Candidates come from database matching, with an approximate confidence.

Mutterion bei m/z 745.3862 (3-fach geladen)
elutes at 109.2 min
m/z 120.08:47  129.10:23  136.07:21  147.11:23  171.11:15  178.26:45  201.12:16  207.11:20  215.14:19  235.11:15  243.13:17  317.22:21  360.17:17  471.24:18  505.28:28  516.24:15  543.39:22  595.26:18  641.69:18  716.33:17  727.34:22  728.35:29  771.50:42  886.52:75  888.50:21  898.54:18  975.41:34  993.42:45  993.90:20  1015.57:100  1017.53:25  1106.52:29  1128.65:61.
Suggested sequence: EKEEFQDSILEDLDLLGIK
Conf.: confident
Competing matches: none found
PTMs: none
Formula: C99H160N22O36
Monoisotopic mass: 2233.1366 Da
Error: +0.1 ppm
Bonds covered: 9 of 18
Order taken from the database: E1-E4, F5-S8, L13-D14, G17-I18
Interpreted peaks: 120.08 is immonium F | 129.10 is y1-18 | 147.11 is y1 | 171.11 is int(LG) | 201.12 is int(SI) | 215.14 is int(LE-28) | 243.13 is int(LE) | 317.22 is y3 | 516.24 is b4 | 543.39 is y5 | 771.50 is y7 | 886.52 is y8 | 975.41 is b8-18 | 993.42 is b8 | 1015.57 is y9 | 1106.52 is b9 | 1128.65 is y10

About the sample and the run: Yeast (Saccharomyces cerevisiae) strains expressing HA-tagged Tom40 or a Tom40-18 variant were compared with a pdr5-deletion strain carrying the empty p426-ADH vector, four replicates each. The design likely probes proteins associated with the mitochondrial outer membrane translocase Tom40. Conditions of this sample: organism: Saccharomyces cerevisiae. Proteolysis: trypsin. The method of fragmentation was HCD.